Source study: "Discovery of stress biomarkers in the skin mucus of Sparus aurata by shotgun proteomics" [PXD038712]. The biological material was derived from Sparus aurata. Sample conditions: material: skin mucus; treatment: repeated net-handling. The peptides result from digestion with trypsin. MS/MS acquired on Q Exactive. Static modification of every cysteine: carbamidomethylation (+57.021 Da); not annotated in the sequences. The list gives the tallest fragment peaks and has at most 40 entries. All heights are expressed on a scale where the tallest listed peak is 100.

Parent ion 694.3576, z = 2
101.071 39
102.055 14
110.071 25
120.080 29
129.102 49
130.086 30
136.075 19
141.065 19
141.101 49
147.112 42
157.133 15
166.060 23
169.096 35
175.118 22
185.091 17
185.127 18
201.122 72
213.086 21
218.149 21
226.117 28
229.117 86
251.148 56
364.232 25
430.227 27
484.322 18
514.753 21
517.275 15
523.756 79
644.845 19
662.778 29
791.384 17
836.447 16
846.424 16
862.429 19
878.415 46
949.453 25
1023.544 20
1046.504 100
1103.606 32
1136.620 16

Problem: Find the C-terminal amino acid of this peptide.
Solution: R, that is, arginine.

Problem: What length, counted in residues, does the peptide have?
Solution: 13 residues long.

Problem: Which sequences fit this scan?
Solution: DLLPASSGEEITR 99%

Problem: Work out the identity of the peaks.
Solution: 175.118 = y1; 791.384 = y7; 878.415 = y8; 949.453 = y9; 1046.504 = y10; 523.756 = y10++; 229.117 = b2; 514.753 = y10-H2O++; 201.122 = a2; 102.055 = immonium E